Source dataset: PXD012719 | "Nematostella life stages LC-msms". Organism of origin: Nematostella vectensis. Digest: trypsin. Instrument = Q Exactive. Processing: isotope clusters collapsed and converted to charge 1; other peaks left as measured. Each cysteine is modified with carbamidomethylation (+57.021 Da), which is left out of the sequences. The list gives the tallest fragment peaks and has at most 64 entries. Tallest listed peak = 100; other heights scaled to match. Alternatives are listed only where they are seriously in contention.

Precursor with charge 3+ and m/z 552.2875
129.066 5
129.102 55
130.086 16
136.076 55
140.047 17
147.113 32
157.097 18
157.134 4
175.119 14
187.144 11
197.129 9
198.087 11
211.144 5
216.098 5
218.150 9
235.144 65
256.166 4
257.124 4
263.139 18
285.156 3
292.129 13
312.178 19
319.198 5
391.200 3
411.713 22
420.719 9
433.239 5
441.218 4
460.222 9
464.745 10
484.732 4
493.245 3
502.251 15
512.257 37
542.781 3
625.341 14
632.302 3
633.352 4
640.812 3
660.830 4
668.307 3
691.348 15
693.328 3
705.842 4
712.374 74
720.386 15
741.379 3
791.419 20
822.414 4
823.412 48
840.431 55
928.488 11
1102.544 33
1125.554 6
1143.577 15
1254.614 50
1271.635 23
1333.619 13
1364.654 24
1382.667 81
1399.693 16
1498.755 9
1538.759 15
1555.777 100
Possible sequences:
* VGVQQSQHASSLNTAK - confident, 99%
Theoretical neutral mass: 1653.8434 Da
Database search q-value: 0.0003
Protein: Transcriptional repressor p66 coiled-coil MBD2-interaction domain-containing protein (NEMVEDRAFT_v1g247547, A7SUU6)
Location: 341-356
Organism: Nematostella vectensis
Neutral mass: 1653.841 Da
Order not shown by the fragments: S6-Q7, S11-L12
Matched peaks:
a2: 129.102
y1-NH3: 130.086
y1: 147.113
b2: 157.097
int. QS-H2O: 198.087
int. QS: 216.098
y2: 218.150
b3: 256.166
int. QQ: 257.124
int. GVQ: 285.156
y3: 319.198
y4: 433.239
y9++: 464.745
y6: 633.352
y13-H2O++: 691.348
y7: 720.386
y14-NH3++: 741.379
y8: 791.419
y9: 928.488
y11-H2O: 1125.554
y11: 1143.577
y12-NH3: 1254.614
y12: 1271.635
y13-NH3: 1382.667
y13: 1399.693
y14: 1498.755
y15-NH3: 1538.759
y15: 1555.777